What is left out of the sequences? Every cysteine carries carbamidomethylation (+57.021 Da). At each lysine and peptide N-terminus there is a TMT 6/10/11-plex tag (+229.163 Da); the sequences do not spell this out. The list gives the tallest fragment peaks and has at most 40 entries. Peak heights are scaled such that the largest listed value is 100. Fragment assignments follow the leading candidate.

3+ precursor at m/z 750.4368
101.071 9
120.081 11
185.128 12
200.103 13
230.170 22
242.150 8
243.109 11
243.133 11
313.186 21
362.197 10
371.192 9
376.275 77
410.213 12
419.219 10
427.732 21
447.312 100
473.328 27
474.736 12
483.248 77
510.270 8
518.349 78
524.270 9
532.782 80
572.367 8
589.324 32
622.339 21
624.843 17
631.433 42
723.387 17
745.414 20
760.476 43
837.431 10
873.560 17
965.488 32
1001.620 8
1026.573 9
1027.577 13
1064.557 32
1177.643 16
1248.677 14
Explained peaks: y_1 at 376.275; y_2 at 447.312; y_3 at 518.349; y_4 at 631.433; y_5 at 760.476; y_6 at 873.560; y_7 at 1001.620; b_4 at 622.339; b_5 at 723.387; b_6 at 837.431; b_7 at 965.488; b_8 at 1064.557; b_9 at 1177.643; b_10 at 1248.677; internal LA at 185.128; internal AQ at 200.103; internal QL at 242.150; internal NQ at 243.109; internal LE at 243.133; internal LAQ at 313.186; internal QLE at 371.192; imm. Q at 101.071; imm. F at 120.081; cleaved tag at 230.170
Ranking:
1. SASFTNQVLAQLELAAK: 99%
Intensity explained: 63%; Bonds covered: 13 of 16; Protein: Adenosylhomocysteinase (ahcY, A0A6P1ZNC1)

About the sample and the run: Sample origin: Oceanidesulfovibrio marinus. Recorded for this sample: run type: fraction series; strain: CS1; material: cells. Digested with trypsin. Instrument used: Q Exactive Plus. Fragmentation used: HCD.